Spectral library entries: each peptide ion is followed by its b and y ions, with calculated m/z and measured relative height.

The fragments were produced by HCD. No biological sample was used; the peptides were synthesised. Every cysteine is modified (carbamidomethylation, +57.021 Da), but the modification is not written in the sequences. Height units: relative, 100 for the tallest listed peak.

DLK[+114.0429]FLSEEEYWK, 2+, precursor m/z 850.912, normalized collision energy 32
• [147.113,11] (y1+)
• [333.192,27] (y2+)
• [471.256,78] (b3+)
• [496.255,21] (y3+)
• [618.325,14] (b4+)
• [625.298,13] (y4+)
• [731.409,9] (b5+)
• [736.856,22] (y10++)
• [754.341,19] (y5+)
• [883.383,11] (y6+)
• [970.415,76] (y7+)
• [1083.499,70] (y8+)
• [1230.568,100] (y9+)
• [1368.632,5] (b10+)
• [1472.706,5] (y10+)

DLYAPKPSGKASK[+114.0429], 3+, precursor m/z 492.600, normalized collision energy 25
• [229.118,13] (b2+)
• [392.182,5] (b3+)
• [394.717,2] (y7++)
• [458.764,2] (y8++)
• [463.219,1] (b4+)
• [507.291,34] (y9++)
• [542.809,33] (y10++)
• [624.341,100] (y11++)
• [788.426,10] (y7+)
• [1013.574,1] (y9+)

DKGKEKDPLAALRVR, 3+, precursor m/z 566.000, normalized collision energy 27
• [448.295,100] (y8++)
• [569.856,8] (y10++)
• [634.378,25] (y11++)
• [726.936,42] (y13++)
• [801.410,17] (b7+)

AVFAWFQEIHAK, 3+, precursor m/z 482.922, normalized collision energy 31
• [147.113,18] (y1+)
• [171.113,47] (b2+)
• [218.150,13] (y2+)
• [318.181,14] (b3+)
• [355.209,29] (y3+)
• [436.735,19] (y7++)
• [468.293,15] (y4+)
• [529.775,37] (y8++)
• [565.293,32] (y9++)
• [597.336,34] (y5+)
• [638.827,24] (y10++)
• [725.394,65] (y6+)
• [872.462,100] (y7+)
• [1058.542,37] (y8+)
• [1129.579,9] (y9+)

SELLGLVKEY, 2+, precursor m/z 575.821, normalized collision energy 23
• [182.081,20] (y1+)
• [217.082,48] (b2+)
• [311.124,9] (y2+)
• [330.166,76] (b3+)
• [411.242,1] (y7++)
• [439.219,23] (y3+)
• [443.250,25] (b4+)
• [467.784,13] (y8++)
• [485.284,6] (b9++)
• [500.271,8] (b5+)
• [538.287,22] (y4+)
• [613.356,12] (b6+)
• [651.371,11] (y5+)
• [708.393,100] (y6+)
• [712.424,16] (b7+)
• [821.477,45] (y7+)
• [840.519,5] (b8+)
• [934.561,29] (y8+)
• [969.562,25] (b9+)

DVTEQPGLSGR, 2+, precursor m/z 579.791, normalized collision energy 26
• [215.103,15] (b2+)
• [232.140,2] (y2+)
• [293.669,2] (y6++)
• [316.150,12] (b3+)
• [319.172,7] (y3+)
• [357.698,4] (y7++)
• [432.257,1] (y4+)
• [445.193,7] (b4+)
• [472.743,12] (y9++)
• [489.278,4] (y5+)
• [573.251,8] (b5+)
• [586.331,100] (y6+)
• [714.389,25] (y7+)
• [840.410,1] (b8+)
• [843.432,13] (y8+)
• [927.442,2] (b9+)
• [944.480,20] (y9+)